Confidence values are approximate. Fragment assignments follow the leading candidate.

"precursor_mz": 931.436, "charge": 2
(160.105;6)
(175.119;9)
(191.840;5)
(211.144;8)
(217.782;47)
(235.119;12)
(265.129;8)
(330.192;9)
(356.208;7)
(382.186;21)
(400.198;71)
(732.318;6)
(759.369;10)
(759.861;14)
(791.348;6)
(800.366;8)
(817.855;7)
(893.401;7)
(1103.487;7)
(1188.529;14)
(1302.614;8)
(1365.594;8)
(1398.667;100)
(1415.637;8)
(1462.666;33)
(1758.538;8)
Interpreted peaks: 175.119 (y1 +R); 893.401 (y7); 1462.666 (y12); 800.366 (y13^2+ +H); 400.198 (b3 +YVH); 1188.529 (y10-64); 1398.667 (y12-64); 382.186 (b3-18)
Proposed peptides:
1. YVHPLTEEAIEEM[Oxidation]ER	90%
Share of listed intensity explained: 59%
Protein match: Ferrochelatase, mitochondrial (FECH, P22830)
Protein's organism: Homo sapiens
Order taken from the database: Y1-V2, P4-E8, A9-E14

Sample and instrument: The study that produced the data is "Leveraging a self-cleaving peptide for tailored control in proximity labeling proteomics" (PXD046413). Sample origin: Homo sapiens. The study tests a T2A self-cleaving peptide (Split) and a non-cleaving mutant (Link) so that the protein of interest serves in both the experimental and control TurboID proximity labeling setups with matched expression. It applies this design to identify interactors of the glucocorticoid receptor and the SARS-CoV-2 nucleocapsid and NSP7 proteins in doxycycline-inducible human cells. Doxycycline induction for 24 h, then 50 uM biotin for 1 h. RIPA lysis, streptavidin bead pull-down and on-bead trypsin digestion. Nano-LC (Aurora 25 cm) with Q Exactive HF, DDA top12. Recorded for this sample: material: cells; extract: streptavidin pull-down of biotinylated proteins. Digestion: trypsin. The data come from Q Exactive HF. The software merged each recognised isotope cluster into one peak at charge 1.